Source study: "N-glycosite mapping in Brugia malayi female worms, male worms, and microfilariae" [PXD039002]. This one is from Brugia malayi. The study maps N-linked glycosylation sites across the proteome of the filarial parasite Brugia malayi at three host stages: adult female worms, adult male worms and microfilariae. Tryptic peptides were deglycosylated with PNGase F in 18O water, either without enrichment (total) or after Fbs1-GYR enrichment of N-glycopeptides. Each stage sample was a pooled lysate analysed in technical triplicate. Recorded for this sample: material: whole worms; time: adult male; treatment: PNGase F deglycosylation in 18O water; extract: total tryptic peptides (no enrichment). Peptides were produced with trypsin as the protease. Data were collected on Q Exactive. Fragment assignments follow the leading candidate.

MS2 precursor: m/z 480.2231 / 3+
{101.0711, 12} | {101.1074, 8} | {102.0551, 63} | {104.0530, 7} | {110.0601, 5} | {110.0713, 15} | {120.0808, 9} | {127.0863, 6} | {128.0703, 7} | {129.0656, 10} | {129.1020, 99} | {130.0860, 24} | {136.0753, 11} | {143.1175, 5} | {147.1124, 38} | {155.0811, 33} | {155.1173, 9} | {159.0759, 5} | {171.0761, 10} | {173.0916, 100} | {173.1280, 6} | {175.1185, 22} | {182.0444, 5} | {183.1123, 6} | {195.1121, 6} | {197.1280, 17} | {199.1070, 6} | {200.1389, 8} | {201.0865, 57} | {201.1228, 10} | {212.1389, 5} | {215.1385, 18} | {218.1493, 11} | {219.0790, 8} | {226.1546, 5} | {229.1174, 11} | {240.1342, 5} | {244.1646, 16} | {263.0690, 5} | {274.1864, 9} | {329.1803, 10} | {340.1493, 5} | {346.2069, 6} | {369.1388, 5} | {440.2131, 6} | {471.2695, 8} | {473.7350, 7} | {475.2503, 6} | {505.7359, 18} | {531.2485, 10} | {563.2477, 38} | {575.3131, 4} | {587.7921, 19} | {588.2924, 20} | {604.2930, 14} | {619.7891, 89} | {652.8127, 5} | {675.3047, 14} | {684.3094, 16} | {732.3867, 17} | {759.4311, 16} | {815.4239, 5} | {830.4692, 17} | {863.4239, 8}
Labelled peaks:
m/z 101.0711: imm. Q
m/z 101.1074: imm. K
m/z 102.0551: imm. E
m/z 104.0530: imm. M
m/z 129.1020: y(1)-H2O
m/z 130.0860: y(1)-NH3
m/z 147.1124: y(1)
m/z 173.0916: a(2)
m/z 200.1389: y(2)-H2O
m/z 201.0865: b(2)
m/z 201.1228: y(2)-NH3
m/z 218.1493: y(2)
m/z 229.1174: ID internal
m/z 263.0690: DM(ox) internal
m/z 329.1803: y(3)-NH3
m/z 346.2069: y(3)
m/z 473.7350: y(8)-CH4SO^2+
m/z 475.2503: y(4)
m/z 505.7359: y(8)^2+
m/z 531.2485: y(9)-CH4SO^2+
m/z 563.2477: y(9)^2+
m/z 587.7921: y(10)-CH4SO^2+
m/z 588.2924: y(10)-CH4SO^2+ isotope
m/z 604.2930: y(5)
m/z 619.7891: y(10)^2+
m/z 675.3047: y(11)-H2O^2+
m/z 684.3094: y(11)^2+
m/z 732.3867: y(6)
m/z 863.4239: y(7)
Proposed peptides: {"AEIDM(ox)MKEEQAK": "tentative", "AEIDMM(ox)KEEQAK": "tentative"}
The peaks do not settle the modification site.